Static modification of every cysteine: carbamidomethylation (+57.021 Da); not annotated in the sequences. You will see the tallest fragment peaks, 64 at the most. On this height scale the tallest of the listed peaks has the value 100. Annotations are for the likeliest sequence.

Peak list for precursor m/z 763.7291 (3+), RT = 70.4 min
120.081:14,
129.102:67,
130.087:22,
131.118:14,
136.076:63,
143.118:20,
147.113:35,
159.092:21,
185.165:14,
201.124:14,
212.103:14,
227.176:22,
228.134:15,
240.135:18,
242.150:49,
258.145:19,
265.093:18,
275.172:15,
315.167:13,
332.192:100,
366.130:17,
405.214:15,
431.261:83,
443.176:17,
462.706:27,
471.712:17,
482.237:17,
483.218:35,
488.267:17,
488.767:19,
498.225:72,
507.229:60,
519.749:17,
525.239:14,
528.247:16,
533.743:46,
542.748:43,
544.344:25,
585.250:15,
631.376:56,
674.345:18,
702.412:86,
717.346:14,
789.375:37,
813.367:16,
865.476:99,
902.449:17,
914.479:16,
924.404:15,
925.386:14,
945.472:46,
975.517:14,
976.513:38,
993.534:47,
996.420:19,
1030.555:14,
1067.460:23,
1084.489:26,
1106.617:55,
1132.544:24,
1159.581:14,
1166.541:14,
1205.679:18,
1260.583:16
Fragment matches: 129.102 y1-H2O | 130.087 y1-NH3 | 136.076 immonium Y | 147.113 y1 | 201.124 int. SL | 242.150 int. LQ | 258.145 y2-NH3 | 275.172 y2 | 315.167 y3-NH3 | 332.192 y3 | 405.214 int. LQY | 431.261 y4 | 443.176 int. PSEE | 462.706 b8-H2O++ | 471.712 b8++ | 482.237 b4-H2O | 483.218 b4-NH3 | 488.267 y9-H2O++ | 488.767 y9-H2O++ isotope | 498.225 b9-H2O++ | 507.229 b9++ | 533.743 b10-H2O++ | 542.748 b10++ | 544.344 y5 | 585.250 int. PSEEAA | 631.376 y6 | 702.412 y7 | 813.367 b7 | 865.476 y8 | 924.404 b8-H2O | 925.386 b8-NH3 | 975.517 y9-H2O | 976.513 y9-NH3 | 993.534 y9 | 996.420 b9-NH3 | 1067.460 b10-NH3 | 1084.489 b10 | 1106.617 y10 | 1166.541 b11-NH3 | 1205.679 y11
Leading candidate: QQKDPSEEAAVLQYASLVGQK - near certain
Modifications: none | Chemical formula: C99H161N27O35 | Calculated mass: 2288.1648 Da | Mass error: +0.3 ppm | Cleavages seen: 14 of 20 | Source protein: Arginyl-tRNA--protein transferase 1 (ATE1, O95260) | Position in protein: 488-508 | Observed mass: 2288.165 Da | Residues the ladder does not order: Q1-E7

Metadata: This one is from Homo sapiens. Sample conditions: clinical group: histologically normal; time: adult; material: testis; extract: basic reversed-phase peptide fractionation; method: basic reversed-phase fractionation, LTQ Orbitrap Elite; fraction: 11. Digestion enzyme: trypsin. MS2 fragmentation method: HCD.